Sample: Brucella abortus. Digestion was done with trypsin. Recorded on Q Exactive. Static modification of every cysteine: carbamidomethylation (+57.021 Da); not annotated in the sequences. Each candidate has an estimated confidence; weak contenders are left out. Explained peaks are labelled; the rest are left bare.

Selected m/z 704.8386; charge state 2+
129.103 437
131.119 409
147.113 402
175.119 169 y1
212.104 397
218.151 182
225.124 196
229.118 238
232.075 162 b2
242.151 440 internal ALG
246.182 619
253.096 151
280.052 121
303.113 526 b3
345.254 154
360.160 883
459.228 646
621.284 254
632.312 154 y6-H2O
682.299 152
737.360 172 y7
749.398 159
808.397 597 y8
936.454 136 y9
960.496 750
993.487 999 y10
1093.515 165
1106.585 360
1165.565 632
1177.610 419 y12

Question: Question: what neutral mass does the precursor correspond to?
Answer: Multiplying (m/z − 1.00728) by 2 gives a neutral mass of 1407.663 Da.

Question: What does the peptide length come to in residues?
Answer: Number of residues: 14.

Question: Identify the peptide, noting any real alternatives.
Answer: ACALGQASSSVMAR
Assignment confidence: confident, 99%

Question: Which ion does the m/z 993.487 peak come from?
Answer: The peak at m/z 993.487 is assigned to y10, which represents the last 10 residues (GQASSSVMAR), charge 1+.

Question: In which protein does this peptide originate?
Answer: NifU-related protein (BruAb1_1079, Q57D62), residues 61 to 74.

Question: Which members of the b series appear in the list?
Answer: b2 and b3.

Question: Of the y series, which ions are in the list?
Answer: y1, y7, y8, y9, y10 and y12.